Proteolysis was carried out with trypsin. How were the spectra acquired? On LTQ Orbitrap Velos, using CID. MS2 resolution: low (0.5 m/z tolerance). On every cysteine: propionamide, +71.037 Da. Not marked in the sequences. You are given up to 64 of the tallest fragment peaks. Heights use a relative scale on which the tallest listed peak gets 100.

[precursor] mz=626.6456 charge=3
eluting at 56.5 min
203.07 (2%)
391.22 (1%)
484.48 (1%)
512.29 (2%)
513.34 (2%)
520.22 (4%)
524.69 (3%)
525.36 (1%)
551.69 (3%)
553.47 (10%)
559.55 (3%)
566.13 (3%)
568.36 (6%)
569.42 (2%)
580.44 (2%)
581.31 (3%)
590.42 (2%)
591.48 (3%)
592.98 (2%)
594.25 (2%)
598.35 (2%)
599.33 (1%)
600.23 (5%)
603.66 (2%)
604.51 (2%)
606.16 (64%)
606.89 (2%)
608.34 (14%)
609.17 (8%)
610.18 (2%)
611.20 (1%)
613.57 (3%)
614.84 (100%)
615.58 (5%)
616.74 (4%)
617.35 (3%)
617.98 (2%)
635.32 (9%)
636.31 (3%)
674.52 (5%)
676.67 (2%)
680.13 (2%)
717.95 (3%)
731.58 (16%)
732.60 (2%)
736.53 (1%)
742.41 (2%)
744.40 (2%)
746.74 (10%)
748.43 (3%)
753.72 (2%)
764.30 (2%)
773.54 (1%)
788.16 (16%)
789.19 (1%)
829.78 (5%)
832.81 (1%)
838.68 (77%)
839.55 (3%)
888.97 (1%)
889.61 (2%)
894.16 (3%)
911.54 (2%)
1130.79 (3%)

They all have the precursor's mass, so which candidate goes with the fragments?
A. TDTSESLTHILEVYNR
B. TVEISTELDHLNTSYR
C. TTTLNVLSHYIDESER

Choice C (TTTLNVLSHYIDESER). Matched fragment ions of the b and y series: 4 for A, 7 for B and 18 for C.

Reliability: almost certain
Explained peaks:
* 520.22 = y4
* 635.32 = y5 +D
* 748.43 = y6 +I
* 911.54 = y7 +Y
* 524.69 = y8++ +H
* 568.36 = y9++ +S
* 674.52 = y11++ +VL
* 731.58 = y12++ +N
* 838.68 = y14++ +TL
* 1130.79 = b10
* 566.13 = b10++
* 680.13 = b12++ +ID
* 617.35 = y5-H2O
* 553.47 = y14-H2O+++
* 788.16 = y13++ or b14++
* 636.31 = y5 M+1